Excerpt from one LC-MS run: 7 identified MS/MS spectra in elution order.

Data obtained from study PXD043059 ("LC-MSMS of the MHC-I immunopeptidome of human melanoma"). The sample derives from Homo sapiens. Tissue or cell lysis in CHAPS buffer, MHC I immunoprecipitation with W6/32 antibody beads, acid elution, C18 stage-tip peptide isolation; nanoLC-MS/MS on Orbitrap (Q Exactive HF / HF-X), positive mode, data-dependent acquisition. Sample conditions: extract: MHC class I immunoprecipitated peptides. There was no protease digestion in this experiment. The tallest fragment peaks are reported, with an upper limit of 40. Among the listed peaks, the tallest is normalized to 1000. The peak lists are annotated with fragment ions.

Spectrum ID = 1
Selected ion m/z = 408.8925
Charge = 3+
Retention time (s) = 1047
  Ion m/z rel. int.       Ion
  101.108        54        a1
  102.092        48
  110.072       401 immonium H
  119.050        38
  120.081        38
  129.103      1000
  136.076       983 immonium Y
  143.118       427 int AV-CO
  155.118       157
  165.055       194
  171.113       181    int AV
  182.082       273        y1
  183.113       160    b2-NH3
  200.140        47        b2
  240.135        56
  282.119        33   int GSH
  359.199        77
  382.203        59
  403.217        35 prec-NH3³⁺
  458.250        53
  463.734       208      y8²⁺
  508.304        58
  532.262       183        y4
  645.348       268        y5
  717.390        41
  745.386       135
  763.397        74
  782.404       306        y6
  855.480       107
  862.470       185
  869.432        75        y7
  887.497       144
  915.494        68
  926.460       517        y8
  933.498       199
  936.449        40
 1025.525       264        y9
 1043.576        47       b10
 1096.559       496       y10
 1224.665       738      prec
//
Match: KAVGSHIRGHY [99%]
PTMs: none
Residues whose order the peaks leave open: R8-H10

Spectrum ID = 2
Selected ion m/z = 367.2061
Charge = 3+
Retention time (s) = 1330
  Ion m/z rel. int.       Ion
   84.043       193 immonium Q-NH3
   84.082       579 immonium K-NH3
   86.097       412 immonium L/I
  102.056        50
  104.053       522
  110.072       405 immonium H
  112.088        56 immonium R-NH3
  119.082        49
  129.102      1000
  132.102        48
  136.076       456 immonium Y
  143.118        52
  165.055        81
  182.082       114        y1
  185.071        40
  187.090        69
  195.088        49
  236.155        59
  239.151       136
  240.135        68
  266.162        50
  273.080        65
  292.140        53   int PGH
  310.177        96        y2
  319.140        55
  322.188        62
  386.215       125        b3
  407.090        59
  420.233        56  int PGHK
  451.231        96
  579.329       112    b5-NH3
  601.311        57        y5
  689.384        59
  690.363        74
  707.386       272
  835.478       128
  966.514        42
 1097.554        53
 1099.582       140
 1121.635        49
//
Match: TQRLPGHKY [99%]
PTMs: none
Residues whose order the peaks leave open: T1-R3, P5-H7

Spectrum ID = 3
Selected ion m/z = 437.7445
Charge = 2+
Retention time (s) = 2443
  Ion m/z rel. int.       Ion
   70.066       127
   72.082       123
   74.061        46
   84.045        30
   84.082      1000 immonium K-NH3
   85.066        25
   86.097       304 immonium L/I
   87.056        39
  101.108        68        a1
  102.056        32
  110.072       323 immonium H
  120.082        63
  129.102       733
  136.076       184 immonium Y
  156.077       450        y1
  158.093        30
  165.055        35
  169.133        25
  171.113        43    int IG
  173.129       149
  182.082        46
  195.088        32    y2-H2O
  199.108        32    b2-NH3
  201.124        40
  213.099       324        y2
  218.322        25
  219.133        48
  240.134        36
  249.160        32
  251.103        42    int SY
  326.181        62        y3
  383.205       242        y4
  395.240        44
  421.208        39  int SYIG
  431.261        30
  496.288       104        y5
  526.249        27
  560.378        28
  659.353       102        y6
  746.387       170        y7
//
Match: KSYIGLGH [99%]
PTMs: none
Residues whose order the peaks leave open: none

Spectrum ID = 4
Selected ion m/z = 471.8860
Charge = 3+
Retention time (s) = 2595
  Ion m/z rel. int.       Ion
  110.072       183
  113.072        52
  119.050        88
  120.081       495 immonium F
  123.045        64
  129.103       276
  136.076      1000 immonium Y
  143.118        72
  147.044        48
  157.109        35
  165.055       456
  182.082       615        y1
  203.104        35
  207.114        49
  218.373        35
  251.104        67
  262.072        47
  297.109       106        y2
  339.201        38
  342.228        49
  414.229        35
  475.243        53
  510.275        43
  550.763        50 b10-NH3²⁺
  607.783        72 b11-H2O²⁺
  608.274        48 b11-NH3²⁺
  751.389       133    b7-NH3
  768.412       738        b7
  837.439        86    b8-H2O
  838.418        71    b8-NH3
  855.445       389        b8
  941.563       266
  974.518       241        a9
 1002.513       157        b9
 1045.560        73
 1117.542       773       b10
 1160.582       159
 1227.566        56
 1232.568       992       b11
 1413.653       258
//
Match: RARPATDSFDDY [90%]
PTMs: none
Residues whose order the peaks leave open: R1-D7

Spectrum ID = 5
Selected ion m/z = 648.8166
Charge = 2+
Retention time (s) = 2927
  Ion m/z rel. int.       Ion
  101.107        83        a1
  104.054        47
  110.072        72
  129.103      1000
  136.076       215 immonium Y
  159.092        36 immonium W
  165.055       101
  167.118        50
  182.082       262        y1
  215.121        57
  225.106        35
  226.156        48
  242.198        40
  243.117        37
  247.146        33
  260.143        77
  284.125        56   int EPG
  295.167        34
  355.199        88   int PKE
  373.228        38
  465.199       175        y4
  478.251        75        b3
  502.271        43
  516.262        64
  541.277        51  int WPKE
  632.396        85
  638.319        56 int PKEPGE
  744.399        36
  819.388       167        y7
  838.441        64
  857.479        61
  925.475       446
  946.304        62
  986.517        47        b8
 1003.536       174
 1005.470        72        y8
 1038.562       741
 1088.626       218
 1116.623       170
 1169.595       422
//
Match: KYWPKEPGEY [99%]
PTMs: none
Residues whose order the peaks leave open: K1-Y2, P4-E6, P7-G8
Likely also present: KMISTRAASGLY, charge 2, m/z 649.35; its peaks: 260.14 [b2], 295.17 [y2], 373.23 [b3], 838.44 [y8], 925.48 [y9], 1003.54 [b10], 1038.56 [y10], 1116.62 [b11], 1169.60 [y11]

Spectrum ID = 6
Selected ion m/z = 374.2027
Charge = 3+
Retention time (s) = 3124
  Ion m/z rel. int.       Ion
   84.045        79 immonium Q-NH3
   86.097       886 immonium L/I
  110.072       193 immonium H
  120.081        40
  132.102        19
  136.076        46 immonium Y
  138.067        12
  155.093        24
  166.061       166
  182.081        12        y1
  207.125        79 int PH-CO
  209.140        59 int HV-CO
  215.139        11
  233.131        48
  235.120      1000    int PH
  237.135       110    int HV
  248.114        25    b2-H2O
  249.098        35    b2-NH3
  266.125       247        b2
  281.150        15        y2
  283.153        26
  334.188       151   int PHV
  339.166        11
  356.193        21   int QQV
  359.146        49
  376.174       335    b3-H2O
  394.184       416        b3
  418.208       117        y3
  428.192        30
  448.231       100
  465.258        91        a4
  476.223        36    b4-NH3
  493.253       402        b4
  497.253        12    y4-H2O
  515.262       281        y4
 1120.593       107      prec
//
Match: HQQVIPHVY [99%]
PTMs: none
Residues whose order the peaks leave open: H1-Q2

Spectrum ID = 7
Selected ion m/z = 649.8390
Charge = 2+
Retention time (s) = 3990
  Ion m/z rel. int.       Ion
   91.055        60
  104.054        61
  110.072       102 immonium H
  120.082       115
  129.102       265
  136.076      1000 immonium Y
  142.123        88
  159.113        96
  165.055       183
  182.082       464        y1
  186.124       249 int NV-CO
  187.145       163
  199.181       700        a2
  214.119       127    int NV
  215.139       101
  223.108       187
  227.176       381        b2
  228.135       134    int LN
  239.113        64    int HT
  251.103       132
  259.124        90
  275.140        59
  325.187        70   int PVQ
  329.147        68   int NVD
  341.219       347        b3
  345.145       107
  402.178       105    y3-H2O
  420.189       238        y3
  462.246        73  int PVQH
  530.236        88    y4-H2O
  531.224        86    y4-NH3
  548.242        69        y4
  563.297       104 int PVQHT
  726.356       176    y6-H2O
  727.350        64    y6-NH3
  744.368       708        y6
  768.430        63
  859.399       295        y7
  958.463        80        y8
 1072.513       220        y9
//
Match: ILNVDPVQHTY [90%]
PTMs: none
Residues whose order the peaks leave open: P6-V7, H9-T10